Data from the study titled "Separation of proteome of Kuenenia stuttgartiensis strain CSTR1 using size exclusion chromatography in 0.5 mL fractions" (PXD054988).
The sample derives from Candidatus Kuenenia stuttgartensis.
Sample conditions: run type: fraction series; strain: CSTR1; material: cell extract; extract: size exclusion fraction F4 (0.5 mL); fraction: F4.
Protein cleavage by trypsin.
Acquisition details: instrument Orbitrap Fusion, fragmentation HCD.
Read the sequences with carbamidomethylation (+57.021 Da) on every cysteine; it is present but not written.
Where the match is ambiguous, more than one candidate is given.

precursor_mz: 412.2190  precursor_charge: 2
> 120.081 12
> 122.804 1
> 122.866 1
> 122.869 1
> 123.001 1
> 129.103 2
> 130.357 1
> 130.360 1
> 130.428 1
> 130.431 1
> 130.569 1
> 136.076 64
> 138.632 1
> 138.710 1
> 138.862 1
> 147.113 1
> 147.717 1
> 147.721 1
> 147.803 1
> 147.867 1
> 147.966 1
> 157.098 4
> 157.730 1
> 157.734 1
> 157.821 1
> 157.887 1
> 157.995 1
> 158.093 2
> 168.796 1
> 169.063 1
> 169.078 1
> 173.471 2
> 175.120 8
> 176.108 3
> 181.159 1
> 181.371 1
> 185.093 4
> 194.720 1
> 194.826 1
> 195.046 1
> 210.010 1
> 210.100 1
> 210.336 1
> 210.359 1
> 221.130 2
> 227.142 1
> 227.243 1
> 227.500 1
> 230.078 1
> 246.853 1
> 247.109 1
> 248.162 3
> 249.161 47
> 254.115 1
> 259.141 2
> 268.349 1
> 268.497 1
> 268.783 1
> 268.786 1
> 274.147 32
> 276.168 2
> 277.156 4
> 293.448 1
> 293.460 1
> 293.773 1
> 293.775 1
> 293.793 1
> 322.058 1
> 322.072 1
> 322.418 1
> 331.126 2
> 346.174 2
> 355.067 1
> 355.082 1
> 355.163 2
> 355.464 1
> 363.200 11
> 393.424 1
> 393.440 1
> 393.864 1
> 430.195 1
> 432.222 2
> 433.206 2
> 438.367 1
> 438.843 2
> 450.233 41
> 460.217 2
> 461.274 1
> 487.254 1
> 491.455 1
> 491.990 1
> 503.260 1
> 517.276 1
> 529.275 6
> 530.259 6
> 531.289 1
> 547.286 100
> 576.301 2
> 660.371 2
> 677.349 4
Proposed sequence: YLPSSTR (99%)
Modifications: none | Formula: C36H58N10O12 | Calculated monoisotopic mass: 822.4236 Da | Bonds covered: 6 of 6 | Protein match: S-layer protein (KsCSTR_09970, A0A6G7GLF5) | Organism: Kuenenia stuttgartiensis | Observed mass: 822.423 Da | Peptide ends: one end was not made by the enzyme | Residues the ladder does not order: none
Peaks accounted for:
ion	m/z
Y immonium	136.08
internal PS-CO	157.10
y1-NH3	158.09
y1	175.12
internal PS	185.09
a2	249.16
y5++	274.15
y2	276.17
b2	277.16
y3-NH3	346.17
y3	363.20
y4-H2O	432.22
y4-NH3	433.21
y4	450.23
y5-H2O	529.28
b5-H2O	530.26
y5	547.29
y6	660.37